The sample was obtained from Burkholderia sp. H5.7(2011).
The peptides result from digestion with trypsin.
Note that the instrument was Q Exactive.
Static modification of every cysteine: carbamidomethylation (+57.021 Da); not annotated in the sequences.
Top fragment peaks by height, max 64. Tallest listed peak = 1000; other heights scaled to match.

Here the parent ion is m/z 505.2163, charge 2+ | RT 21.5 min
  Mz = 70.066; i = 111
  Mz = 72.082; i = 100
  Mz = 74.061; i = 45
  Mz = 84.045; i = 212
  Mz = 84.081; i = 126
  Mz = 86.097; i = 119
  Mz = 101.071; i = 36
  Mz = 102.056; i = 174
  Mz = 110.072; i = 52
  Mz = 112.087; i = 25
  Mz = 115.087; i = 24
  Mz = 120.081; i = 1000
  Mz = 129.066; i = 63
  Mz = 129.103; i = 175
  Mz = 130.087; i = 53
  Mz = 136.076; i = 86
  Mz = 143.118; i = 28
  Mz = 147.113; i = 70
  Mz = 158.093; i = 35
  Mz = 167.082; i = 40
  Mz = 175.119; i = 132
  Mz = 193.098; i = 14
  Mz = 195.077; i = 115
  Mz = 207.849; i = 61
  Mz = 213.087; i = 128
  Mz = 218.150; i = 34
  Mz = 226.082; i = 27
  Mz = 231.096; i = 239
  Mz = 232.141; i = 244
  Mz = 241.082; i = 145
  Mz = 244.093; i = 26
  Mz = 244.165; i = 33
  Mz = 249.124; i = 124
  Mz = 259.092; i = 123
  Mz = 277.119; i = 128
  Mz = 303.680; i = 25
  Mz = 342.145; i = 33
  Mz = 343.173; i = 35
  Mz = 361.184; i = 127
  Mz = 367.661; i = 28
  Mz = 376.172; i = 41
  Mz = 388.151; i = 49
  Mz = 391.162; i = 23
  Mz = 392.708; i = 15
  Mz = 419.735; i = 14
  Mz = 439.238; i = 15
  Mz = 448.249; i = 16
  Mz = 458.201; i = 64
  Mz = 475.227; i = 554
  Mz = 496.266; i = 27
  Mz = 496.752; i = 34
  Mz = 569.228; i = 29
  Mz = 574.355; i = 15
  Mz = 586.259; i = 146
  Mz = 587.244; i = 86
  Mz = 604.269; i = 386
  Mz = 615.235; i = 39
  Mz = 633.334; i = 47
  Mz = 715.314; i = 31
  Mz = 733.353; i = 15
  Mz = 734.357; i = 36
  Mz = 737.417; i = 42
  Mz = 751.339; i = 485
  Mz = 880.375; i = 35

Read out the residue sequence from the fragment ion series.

The precursor appears at m/z 505.2163 with charge 2+; its neutral mass is 1008.418 Da.

y ions, from the C-terminus, starting at water plus a proton (19.018):
y1 175.119: +156.101 = R
y2 232.141: +57.022 = G
y3 361.184: +129.043 = E
y4 475.227: +114.043 = N
y5 604.269: +129.042 = E
y6 751.339: +147.070 = F
y7 880.375: +129.036 = E
Last y ion to whole peptide (MH+): 129.05 = E

EEFENEGR, calculated mass 1008.415 Da, is the peptide that was matched.

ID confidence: 99%
What each peak is: y1 +R 175.119, y2 +G 232.141, y3 +E 361.184, y4 +N 475.227, y5 +E 604.269, y6 +F 751.339, y6++ 376.172, y7 +E 880.375, b2 +EE 259.092, y1-NH3 158.093, y3-H2O 343.173, y4-NH3 458.201, y5-H2O 586.259, y5-NH3 587.244, y6-NH3++ 367.661, b2-H2O 241.082, b3-H2O 388.151, a1 102.056, a2 231.096, internal-EN-H2O 226.082, internal-EN 244.093, internal-EF-CO 249.124, internal-EF 277.119, internal-FEN 391.162, imm E-H2O 84.045, imm R-NH3 112.087, imm F 120.081